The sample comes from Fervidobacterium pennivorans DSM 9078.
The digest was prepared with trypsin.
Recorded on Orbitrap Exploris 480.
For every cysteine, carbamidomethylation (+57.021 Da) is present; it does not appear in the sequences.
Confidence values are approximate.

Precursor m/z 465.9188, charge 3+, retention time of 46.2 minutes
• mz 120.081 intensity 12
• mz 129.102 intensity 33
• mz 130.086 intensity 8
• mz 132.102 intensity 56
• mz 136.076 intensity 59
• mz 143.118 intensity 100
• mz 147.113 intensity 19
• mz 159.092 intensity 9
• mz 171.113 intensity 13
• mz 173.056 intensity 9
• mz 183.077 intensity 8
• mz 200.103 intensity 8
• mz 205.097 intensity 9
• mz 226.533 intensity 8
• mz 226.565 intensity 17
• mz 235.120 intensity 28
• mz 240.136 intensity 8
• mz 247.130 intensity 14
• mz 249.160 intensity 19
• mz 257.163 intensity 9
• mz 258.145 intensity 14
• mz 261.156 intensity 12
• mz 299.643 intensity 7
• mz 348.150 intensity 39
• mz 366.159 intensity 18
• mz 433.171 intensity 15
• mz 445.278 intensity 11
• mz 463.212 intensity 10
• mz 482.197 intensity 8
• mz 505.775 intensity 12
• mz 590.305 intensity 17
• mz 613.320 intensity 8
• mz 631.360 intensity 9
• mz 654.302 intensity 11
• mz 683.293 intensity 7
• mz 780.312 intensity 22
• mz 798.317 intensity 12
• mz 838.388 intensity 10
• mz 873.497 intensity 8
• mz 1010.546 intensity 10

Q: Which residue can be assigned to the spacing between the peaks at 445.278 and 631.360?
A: Observed difference: 186.082. Matching residue: tryptophan (W). Residue mass: 186.079.

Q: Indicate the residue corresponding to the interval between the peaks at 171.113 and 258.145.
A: The separation is 87.032, consistent with serine (S) at residue mass 87.032.

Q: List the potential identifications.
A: GISQHELWGIQK, 0.99

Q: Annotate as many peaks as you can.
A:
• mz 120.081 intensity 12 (unassigned)
• mz 129.102 intensity 33 (y1-18)
• mz 130.086 intensity 8 (y1-17)
• mz 132.102 intensity 56 (unassigned)
• mz 136.076 intensity 59 (unassigned)
• mz 143.118 intensity 100 (a2)
• mz 147.113 intensity 19 (y1)
• mz 159.092 intensity 9 (imm(W))
• mz 171.113 intensity 13 (b2)
• mz 173.056 intensity 9 (unassigned)
• mz 183.077 intensity 8 (unassigned)
• mz 200.103 intensity 8 (unassigned)
• mz 205.097 intensity 9 (unassigned)
• mz 226.533 intensity 8 (unassigned)
• mz 226.565 intensity 17 (unassigned)
• mz 235.120 intensity 28 (unassigned)
• mz 240.136 intensity 8 (b3-18)
• mz 247.130 intensity 14 (unassigned)
• mz 249.160 intensity 19 (unassigned)
• mz 257.163 intensity 9 (y2-18)
• mz 258.145 intensity 14 (b3)
• mz 261.156 intensity 12 (unassigned)
• mz 299.643 intensity 7 (unassigned)
• mz 348.150 intensity 39 (unassigned)
• mz 366.159 intensity 18 (unassigned)
• mz 433.171 intensity 15 (unassigned)
• mz 445.278 intensity 11 (y4)
• mz 463.212 intensity 10 (unassigned)
• mz 482.197 intensity 8 (internal-SQHE)
• mz 505.775 intensity 12 (y8^2)
• mz 590.305 intensity 17 (unassigned)
• mz 613.320 intensity 8 (y10^2)
• mz 631.360 intensity 9 (y5)
• mz 654.302 intensity 11 (unassigned)
• mz 683.293 intensity 7 (unassigned)
• mz 780.312 intensity 22 (unassigned)
• mz 798.317 intensity 12 (unassigned)
• mz 838.388 intensity 10 (unassigned)
• mz 873.497 intensity 8 (unassigned)
• mz 1010.546 intensity 10 (y8)

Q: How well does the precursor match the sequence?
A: Expected m/z 465.9175; deviation +2.8 ppm.

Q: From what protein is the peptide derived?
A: Membrane protein insertase YidC (yidC, H9UCU1), residues 434 to 445.

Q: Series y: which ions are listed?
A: y1, y4, y5, y8 and y10.

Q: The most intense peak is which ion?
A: The ion a2 gives the peak at m/z 143.118; it corresponds to the first 2 residues (GI), charge 1+, minus CO.